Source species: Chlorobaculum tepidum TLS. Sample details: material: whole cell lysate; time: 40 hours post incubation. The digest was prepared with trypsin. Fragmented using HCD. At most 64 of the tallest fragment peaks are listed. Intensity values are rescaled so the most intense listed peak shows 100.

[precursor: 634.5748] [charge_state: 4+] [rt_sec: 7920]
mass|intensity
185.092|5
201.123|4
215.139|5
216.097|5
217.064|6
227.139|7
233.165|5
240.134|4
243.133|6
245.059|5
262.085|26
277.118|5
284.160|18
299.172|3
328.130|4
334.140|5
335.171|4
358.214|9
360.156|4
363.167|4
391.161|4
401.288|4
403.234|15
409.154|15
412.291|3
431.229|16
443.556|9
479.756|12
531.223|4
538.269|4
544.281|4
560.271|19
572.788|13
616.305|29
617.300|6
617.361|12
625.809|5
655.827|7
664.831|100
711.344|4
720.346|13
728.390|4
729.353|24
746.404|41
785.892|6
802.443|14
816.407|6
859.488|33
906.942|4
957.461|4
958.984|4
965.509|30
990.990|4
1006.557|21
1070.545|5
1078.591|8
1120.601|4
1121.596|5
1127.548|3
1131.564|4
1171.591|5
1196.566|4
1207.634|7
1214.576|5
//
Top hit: KLGIQFDYIEPSGEGADREAALR, 90%
Modifications: none; Formula: C111H175N31O37; Theoretical neutral mass: 2534.2765 Da; Precursor mass error: -2.5 ppm; Intensity explained: 47%; Backbone bonds with an ion: 10 of 22; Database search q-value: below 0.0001; Protein: Basic membrane protein A (bmpA, Q8KDL1); Residues: 71-93; Species: Chlorobaculum tepidum
Annotation: 664.831 -> y13^2; 965.509 -> b8; 616.305 -> y12^2; 729.353 -> y14^2; 802.443 -> b7; 720.346 -> y14-18^2; 572.788 -> y11^2; 479.756 -> y9^2; 443.556 -> y13^3; 358.214 -> y6^2; 1078.591 -> b9; 1207.634 -> b10; 655.827 -> y13-18^2; 785.892 -> y15^2; 243.133 -> int. IE; 185.092 -> int. PS; 215.139 -> int. IE-28; 1214.576 -> y12-17; 391.161 -> int. QFD; 544.281 -> y10^2; 299.172 -> int. GIQ; 1127.548 -> y11-17; 412.291 -> b4
Probable co-eluting peptide: M(+15.99)NFIESELLR [z=2] - 262.085 -> b2; 401.288 -> y3; 409.154 -> b3; 617.361 -> y5; 746.404 -> y6; 859.488 -> y7; 1006.557 -> y8; 1120.601 -> y9